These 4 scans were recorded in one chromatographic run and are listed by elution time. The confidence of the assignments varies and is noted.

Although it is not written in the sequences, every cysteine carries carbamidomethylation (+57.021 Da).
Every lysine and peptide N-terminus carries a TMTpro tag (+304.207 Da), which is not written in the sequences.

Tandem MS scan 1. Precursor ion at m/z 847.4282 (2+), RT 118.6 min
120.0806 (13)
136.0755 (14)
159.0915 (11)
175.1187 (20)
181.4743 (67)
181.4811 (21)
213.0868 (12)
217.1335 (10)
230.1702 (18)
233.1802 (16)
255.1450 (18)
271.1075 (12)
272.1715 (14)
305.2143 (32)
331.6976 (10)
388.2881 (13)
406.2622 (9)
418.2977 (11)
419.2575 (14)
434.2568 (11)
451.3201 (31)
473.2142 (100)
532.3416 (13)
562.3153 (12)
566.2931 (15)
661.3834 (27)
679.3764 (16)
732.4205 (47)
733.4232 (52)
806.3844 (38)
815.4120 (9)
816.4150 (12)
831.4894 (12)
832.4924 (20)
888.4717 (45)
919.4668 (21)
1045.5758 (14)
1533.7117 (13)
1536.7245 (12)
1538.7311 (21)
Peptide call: EQEDLWVW(diox)PR (medium, 80%) / EQEDLW(diox)VWPR (very low, 10%)
The doubt is over which residue is modified.
Source protein: Brevican core protein (Bcan, Q61361) | Residues: 465-474 | Observed mass: 1692.842 Da
Peaks accounted for (first sequence): imm. W = 159.0915; y1 = 175.1187; y2-NH3 = 255.1450; y2 = 272.1715; tag ion = 305.2143; a1 = 406.2622; b1 = 434.2568; y3-NH3 = 473.2142; b2 = 562.3153; b4 = 806.3844; y6 = 888.4717; b5 = 919.4668

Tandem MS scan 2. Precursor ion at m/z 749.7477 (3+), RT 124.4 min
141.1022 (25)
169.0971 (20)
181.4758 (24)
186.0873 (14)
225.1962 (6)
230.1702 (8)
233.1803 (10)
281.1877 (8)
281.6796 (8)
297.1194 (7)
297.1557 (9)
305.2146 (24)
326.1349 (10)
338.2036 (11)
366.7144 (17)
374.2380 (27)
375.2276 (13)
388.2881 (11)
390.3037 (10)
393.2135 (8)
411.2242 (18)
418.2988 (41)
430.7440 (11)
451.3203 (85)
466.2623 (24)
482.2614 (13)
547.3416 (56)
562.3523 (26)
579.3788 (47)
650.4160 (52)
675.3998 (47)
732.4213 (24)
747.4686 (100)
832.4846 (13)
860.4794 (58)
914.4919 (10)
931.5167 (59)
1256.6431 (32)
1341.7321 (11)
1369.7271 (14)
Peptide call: LEQGQAID(-h2o)DLMPAQK (low, 45%) / LEQGQAIDD(-h2o)LMPAQK (low, 45%)
The doubt is over which residue is modified.
Observed mass: 2246.221 Da
Peaks accounted for (first sequence): internal-PA-CO = 141.1022; internal-PA = 169.0971; internal-QG = 186.0873; y2-NH3 2+ = 281.6796; internal-PAQ = 297.1557; tag ion = 305.2146; internal-ID(-h2o)D = 326.1349; y4 2+ = 374.2380; a1 = 390.3037; b1 = 418.2988; y1 = 451.3203; b2 = 547.3416; y2-NH3 = 562.3523; y2 = 579.3788; y3 = 650.4160; b3 = 675.3998; b4 = 732.4213; y4 = 747.4686; a5 = 832.4846; b5 = 860.4794; b6-NH3 = 914.4919; b6 = 931.5167; b9 = 1256.6431; a10 = 1341.7321; b10 = 1369.7271

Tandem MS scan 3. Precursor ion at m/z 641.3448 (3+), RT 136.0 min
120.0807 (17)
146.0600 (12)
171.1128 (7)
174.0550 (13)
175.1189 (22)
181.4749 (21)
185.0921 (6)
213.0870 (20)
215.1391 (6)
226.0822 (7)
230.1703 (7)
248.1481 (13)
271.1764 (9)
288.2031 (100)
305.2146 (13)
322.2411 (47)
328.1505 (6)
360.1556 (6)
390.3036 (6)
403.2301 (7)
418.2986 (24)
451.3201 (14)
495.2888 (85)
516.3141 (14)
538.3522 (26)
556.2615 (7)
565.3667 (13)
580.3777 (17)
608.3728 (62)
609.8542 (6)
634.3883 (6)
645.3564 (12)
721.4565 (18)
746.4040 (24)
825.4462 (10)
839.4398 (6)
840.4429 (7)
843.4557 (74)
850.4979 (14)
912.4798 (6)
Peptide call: W(kyn)ILENDPTELDLR (fairly high, 90%)
Modified residues: oxidation to kynurenine on W1 | Elemental formula: C79[13C]7H137N19[15N]2O28 | Precursor mass error: +0.4 ppm | Observed mass: 1921.013 Da
Peaks accounted for: y1 = 175.1189; internal-DP-CO = 185.0921; internal-DP = 213.0870; y2-NH3 = 271.1764; y2 = 288.2031; tag ion = 305.2146; internal-PTE = 328.1505; y3 = 403.2301; b1 = 495.2888; y4 = 516.3141; internal-PTELD = 556.2615; a2 = 580.3777; b2 = 608.3728; y5 = 645.3564; b3 = 721.4565; y6 = 746.4040; y7-H2O = 825.4462; y7 = 843.4557; b4 = 850.4979

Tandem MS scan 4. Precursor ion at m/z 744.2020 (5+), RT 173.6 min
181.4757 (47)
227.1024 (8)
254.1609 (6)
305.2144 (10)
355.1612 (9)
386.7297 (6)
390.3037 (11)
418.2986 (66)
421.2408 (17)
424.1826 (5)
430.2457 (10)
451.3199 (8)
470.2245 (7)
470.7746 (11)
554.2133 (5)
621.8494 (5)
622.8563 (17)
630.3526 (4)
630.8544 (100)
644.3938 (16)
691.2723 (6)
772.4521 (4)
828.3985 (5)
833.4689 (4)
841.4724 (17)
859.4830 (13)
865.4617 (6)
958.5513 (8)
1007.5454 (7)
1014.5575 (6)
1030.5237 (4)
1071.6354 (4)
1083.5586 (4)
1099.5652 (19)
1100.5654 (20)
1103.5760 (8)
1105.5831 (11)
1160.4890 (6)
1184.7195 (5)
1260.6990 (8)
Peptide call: IPEQSVLLLHACAHNPTGVDPRPEQW(ox)K (very low, 35%)
Observed mass: 3715.974 Da
Peaks accounted for: internal-PE = 227.1024; internal-PR = 254.1609; tag ion = 305.2144; internal-PEQ = 355.1612; a1 = 390.3037; b1 = 418.2986; y1 = 451.3199; internal-PTGVD = 470.2245; y7-H2O 2+ = 621.8494; y7 2+ = 630.8544; b3 = 644.3938; b4 = 772.4521; b12 2+ = 833.4689; b5-H2O = 841.4724; b5 = 859.4830; y12 2+ = 865.4617; b6 = 958.5513; y5 = 1007.5454; b7 = 1071.6354; y26 3+ = 1100.5654; b8 = 1184.7195; y7 = 1260.6990

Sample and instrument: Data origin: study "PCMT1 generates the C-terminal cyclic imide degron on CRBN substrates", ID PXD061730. The study's record names Homo sapiens and Mus musculus. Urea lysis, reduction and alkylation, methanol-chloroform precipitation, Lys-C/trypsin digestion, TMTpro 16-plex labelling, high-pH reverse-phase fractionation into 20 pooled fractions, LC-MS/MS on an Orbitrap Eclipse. Enzymatic digestion was performed using trypsin. The instrument was Orbitrap Eclipse, and the fragmentation method was HCD.